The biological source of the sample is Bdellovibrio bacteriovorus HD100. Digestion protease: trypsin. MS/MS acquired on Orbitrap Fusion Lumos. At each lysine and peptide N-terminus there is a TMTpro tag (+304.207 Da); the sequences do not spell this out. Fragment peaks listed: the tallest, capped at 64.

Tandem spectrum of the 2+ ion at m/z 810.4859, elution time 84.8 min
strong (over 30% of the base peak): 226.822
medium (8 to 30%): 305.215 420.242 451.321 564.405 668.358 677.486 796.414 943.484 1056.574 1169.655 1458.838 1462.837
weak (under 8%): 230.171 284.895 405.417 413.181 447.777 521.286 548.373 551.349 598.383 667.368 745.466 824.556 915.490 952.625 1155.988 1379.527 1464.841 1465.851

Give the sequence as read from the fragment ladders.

The precursor's neutral mass is 1618.957 Da, given m/z 810.4859 and charge 2+.

The y ions, taken from the C-terminus, build up from water plus a proton (19.018):
y1 451.321: +432.303 = K(+304.21)
y2 564.405: +113.084 = L/I
y3 677.486: +113.081 = L/I
y4 824.556: +147.070 = F
y5 952.625: +128.069 = Q
Last y ion to MH+: 667.34 = an open gap

b series, N-terminal end first, starting from the mass of a proton (1.007):
b1 420.242: +419.235 = D with the terminal +304.21
b2 521.286: +101.044 = T
b3 668.358: +147.072 = F
b4 796.414: +128.056 = Q
b5 943.484: +147.070 = F
b6 1056.574: +113.090 = L/I
b7 1169.655: +113.081 = L/I
What is left from the last b ion to MH+ less water: 432.30 = K(+304.21)

Match: DTFQFILK, calculated mass 1618.958 Da. The masses do not tell L from I, so that choice is not read from the ladders.

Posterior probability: 99%
Marked peaks: 451.321: y1; 564.405: y2; 677.486: y3; 824.556: y4; 952.625: y5; 420.242: b1; 521.286: b2; 668.358: b3; 796.414: b4; 943.484: b5; 1056.574: b6; 1169.655: b7; 915.490: a5; 305.215: tag ion